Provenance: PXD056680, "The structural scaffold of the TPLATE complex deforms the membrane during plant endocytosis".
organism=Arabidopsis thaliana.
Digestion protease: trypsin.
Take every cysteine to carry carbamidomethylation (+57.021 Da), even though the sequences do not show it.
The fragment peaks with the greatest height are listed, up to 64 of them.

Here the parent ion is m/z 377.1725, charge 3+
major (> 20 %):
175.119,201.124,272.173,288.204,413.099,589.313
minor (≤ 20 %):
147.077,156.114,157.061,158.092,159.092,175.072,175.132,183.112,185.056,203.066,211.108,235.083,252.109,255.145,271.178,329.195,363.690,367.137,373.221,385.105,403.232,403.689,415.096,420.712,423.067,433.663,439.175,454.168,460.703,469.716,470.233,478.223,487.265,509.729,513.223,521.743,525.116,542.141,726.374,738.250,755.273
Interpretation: SSDNHWDLR [99%]
PTMs: none
Calculated monoisotopic mass: 1128.4948 Da
Error: +0.7 ppm
Share of listed intensity explained: 58%
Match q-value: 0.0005
Order not shown by the fragments: none
Peaks accounted for: y2 at 288.20 | y1 at 175.12 | y4 at 589.31 | a2 at 147.08 | y5^2 at 363.69 | y8^2 at 521.74 | y3 at 403.23 | y7^2 at 478.22 | y5 at 726.37 | imm(W) at 159.09 | b2 at 175.07 | internal DNH at 367.14 | internal NH at 252.11 | y7-NH3^2 at 469.72 | y8-NH3^2 at 513.22 | y1-NH3 at 158.09 | y6^2 at 420.71 | internal SD at 203.07 | internal SDNH at 454.17 | internal HWD at 439.18 | y2-NH3 at 271.18 | internal SD-H2O at 185.06 | b2-H2O at 157.06